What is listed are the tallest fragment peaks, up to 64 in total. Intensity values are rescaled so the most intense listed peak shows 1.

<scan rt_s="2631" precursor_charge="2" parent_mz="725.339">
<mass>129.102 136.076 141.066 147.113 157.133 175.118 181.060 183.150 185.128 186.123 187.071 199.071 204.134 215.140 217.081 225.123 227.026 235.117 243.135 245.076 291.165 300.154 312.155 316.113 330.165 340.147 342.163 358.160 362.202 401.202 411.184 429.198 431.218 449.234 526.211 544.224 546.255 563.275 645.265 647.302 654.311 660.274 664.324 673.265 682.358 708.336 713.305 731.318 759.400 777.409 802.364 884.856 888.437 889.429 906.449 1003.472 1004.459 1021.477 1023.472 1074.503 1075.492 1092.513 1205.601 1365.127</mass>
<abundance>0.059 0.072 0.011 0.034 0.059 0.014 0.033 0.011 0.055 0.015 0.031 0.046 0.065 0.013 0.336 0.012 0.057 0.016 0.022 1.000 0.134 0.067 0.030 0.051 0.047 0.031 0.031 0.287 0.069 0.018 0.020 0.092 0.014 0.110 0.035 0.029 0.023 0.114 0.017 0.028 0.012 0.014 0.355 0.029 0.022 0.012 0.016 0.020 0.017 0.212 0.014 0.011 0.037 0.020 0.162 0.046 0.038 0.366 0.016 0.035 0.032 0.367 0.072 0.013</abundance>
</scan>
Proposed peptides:
1. DELADEITNSASGK (0.99)
Explained intensity: 90%; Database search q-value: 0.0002; Protein: Myosin-10 (MYH10, P35580); Protein's organism: Homo sapiens
Annotation:
129.102,y(1)-H2O+
147.113,y(1)+
157.133,internal LA-CO
185.128,internal LA
186.123,y(2)-H2O+
187.071,internal AD
204.134,y(2)+
215.140,internal IT
217.081,a(2)+
225.123,internal EL-H2O
243.135,internal EL
245.076,b(2)+
291.165,y(3)+
300.154,internal LAD
316.113,internal ADE
330.165,a(3)+
340.147,b(3)-H2O+
358.160,b(3)+
362.202,y(4)+
401.202,a(4)+
411.184,b(4)-H2O+
429.198,b(4)+
449.234,y(5)+
526.211,b(5)-H2O+
544.224,b(5)+
546.255,y(6)-NH3+
563.275,y(6)+
647.302,y(7)-NH3+
664.324,y(7)+
673.265,b(6)+
759.400,y(8)-H2O+
777.409,y(8)+
888.437,y(9)-H2O+
889.429,y(9)-NH3+
906.449,y(9)+
1003.472,y(10)-H2O+
1004.459,y(10)-NH3+
1021.477,y(10)+
1074.503,y(11)-H2O+
1075.492,y(11)-NH3+
1092.513,y(11)+
1205.601,y(12)+

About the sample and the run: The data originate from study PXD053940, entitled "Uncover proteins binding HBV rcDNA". The material is from Homo sapiens. Sample conditions: strain: HepG2-NTCP-K7; material: cell extract; time: 5 min; extract: streptavidin bead pull-down, urea elution. Enzymatic digestion was performed using trypsin. The peptide ions were fragmented by HCD; the mass spectrometer was Orbitrap Exploris 480.